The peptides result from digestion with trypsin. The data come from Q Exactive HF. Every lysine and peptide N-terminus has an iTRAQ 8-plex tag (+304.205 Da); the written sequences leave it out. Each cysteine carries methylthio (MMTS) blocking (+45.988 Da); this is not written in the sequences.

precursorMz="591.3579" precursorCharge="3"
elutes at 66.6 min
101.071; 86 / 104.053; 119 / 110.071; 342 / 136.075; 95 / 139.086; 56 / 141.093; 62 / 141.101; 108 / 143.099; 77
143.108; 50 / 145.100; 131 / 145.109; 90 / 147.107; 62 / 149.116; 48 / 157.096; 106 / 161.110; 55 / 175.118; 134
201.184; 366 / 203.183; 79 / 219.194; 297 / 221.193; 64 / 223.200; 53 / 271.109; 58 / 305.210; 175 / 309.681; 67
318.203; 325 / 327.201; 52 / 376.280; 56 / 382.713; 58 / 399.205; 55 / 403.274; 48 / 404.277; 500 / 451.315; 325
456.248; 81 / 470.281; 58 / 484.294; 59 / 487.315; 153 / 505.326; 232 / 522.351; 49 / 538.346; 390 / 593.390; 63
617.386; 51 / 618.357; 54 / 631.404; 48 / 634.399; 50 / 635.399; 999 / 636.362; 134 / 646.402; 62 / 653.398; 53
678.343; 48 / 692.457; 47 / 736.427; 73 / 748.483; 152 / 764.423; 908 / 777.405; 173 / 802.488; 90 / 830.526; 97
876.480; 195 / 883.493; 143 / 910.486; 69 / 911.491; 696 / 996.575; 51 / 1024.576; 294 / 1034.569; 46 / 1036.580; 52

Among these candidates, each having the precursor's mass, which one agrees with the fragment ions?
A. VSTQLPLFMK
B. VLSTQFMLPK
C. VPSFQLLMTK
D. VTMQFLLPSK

VTMQFLLPSK, candidate D.

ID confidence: very strong
Peaks accounted for:
immonium Q 101.07
immonium M 104.05
intact tag 305.21
y3 2+ 318.20
a1 376.28
b1 404.28
y1 451.32
b2-H2O 487.32
b2 505.33
y2 538.35
y3-H2O 617.39
b3-H2O 618.36
y3 635.40
b3 636.36
a4 736.43
y4 748.48
b4 764.42
a5 883.49
b5 911.49
a6 996.58
b6 1024.58